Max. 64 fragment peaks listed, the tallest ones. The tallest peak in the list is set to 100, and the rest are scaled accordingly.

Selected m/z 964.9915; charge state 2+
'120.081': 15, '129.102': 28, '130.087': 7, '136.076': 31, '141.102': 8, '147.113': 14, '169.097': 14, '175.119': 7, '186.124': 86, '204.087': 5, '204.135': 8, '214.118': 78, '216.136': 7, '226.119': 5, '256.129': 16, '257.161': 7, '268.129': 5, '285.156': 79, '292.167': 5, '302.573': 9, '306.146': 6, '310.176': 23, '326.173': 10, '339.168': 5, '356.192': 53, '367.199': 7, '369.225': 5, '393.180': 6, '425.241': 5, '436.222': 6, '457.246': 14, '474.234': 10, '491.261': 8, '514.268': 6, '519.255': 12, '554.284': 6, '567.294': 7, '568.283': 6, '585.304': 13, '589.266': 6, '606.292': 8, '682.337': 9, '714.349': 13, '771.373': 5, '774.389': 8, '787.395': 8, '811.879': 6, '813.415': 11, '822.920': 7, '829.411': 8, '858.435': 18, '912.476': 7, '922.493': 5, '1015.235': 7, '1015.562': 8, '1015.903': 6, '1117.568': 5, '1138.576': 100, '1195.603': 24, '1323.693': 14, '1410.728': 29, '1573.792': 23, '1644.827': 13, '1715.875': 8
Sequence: NVAAYSK(cam)PEVVEQFYK 55%; or NVAAYSKPE(cam)VVEQFYK 15%
Localization is not certain.
Observed mass: 1927.968 Da
Peak assignments for the leading candidate:
- 147.113: y1
- 310.176: y2
- 457.246: y3
- 585.304: y4
- 714.349: y5
- 813.415: y6
- 912.476: y7
- 1138.576: y9
- 1323.693: y10
- 1410.728: y11
- 1573.792: y12
- 787.395: y12(2+)
- 1644.827: y13
- 822.920: y13(2+)
- 1715.875: y14
- 858.435: y14(2+)
- 214.118: b2
- 285.156: b3
- 356.192: b4
- 519.255: b5
- 606.292: b6
- 129.102: y1-18
- 130.087: y1-17
- 292.167: y2-18
- 567.294: y4-18
- 268.129: b3-17
- 339.168: b4-17
- 589.266: b6-17
- 436.222: b8-17(2+)
- 186.124: a2
- 257.161: a3
- 491.261: a5
- 306.146: AAY internal
- 326.173: PEV internal
- 393.180: AAYS internal
- 425.241: PEVV internal
- 554.284: PEVVE internal
- 682.337: PEVVEQ internal
- 120.081: imm F
- 136.076: imm Y

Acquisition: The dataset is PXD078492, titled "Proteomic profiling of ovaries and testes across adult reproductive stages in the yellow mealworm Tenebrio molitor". Taxonomy: Tenebrio molitor. Sample details: material: ovary; time: 1 days post-eclosion. Digestion was done with trypsin. Measured on Q Exactive HF (HCD).